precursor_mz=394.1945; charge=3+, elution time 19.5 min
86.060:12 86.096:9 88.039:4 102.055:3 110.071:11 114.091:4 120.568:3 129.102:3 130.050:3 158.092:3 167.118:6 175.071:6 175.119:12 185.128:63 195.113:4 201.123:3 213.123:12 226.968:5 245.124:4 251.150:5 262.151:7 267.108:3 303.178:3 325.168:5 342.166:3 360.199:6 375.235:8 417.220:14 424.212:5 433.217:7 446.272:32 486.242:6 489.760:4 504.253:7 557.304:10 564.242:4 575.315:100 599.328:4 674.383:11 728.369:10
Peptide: DSLHELS[Dehydrated]GGQR
P(correct): 0.45
Could also be: DSLHE[Dehydrated]LSGGQR (0.35)
Too few site-determining ions to place the modification firmly.
Species: Caenorhabditis elegans; Measured neutral mass: 1179.562 Da
Explained peaks (top candidate): 417.220 [y4] | 175.119 [y1] | 110.071 [imm H] | 728.369 [y7] | 86.096 [imm L/I] | 433.217 [y8 2+] | 360.199 [y3] | 486.242 [y5] | 175.071 [a2] | 424.212 [y8-H2O 2+] | 88.039 [a1] | 599.328 [y6] | 489.760 [y9 2+] | 564.242 [b5-H2O] | 102.055 [imm E] | 303.178 [y2] | 158.092 [y1-NH3]

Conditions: The sample material stems from Caenorhabditis elegans. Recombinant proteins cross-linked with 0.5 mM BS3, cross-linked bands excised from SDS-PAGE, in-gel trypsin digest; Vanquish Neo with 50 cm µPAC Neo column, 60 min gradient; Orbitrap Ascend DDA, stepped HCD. Recorded for this sample: treatment: BS3 cross-linking; dose: 0.5 mM BS3; extract: in-gel trypsin digest of cross-linked bands. The protein sample was treated with trypsin for digestion. Measurements were performed with Orbitrap Ascend as the instrument.